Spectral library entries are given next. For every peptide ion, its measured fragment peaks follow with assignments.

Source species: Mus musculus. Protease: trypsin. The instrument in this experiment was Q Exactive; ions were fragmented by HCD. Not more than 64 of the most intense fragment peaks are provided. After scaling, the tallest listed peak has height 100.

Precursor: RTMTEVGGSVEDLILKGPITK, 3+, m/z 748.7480
- 130.086 37 [y1-NH3]
- 136.075 44
- 141.102 16
- 147.112 47 [y1]
- 173.095 10
- 175.033 13
- 177.768 11
- 183.148 20
- 184.072 16
- 185.164 34
- 199.180 13
- 201.123 26
- 213.159 29
- 219.409 11
- 227.065 13 [internal ED-H2O]
- 232.412 12
- 242.186 19 [internal LK]
- 244.130 13 [internal GSV]
- 245.076 19 [internal ED]
- 248.161 40 [y2]
- 276.765 12
- 277.119 12
- 301.150 16 [internal VGGS]
- 307.144 15
- 341.145 18
- 344.144 16 [internal VED]
- 345.154 15
- 369.215 13 [internal GPIT]
- 396.261 14 [internal LKGP]
- 406.898 14
- 493.854 16
- 494.147 11
- 494.210 13
- 494.807 11
- 497.311 15 [y5-H2O]
- 500.840 12
- 503.288 17
- 515.320 100 [y5]
- 554.408 13
- 619.289 37 [b5]
- 643.420 67 [y6]
- 705.905 13
- 718.359 45 [b6]
- 756.498 77 [y7]
- 775.369 24 [b7]
- 832.397 16 [b8]
- 869.583 45 [y8]
- 882.563 25
- 901.421 23 [b9-H2O]
- 919.429 60 [b9]
- 920.415 18
- 960.417 15
- 990.505 16 [a10]
- 1018.511 24 [b10]
- 1097.707 33 [y10]
- 1098.692 15
- 1262.567 79 [b12]
- 1375.644 32 [b13]
- 1967.597 17
- 2026.875 17
Assignment confidence: 99%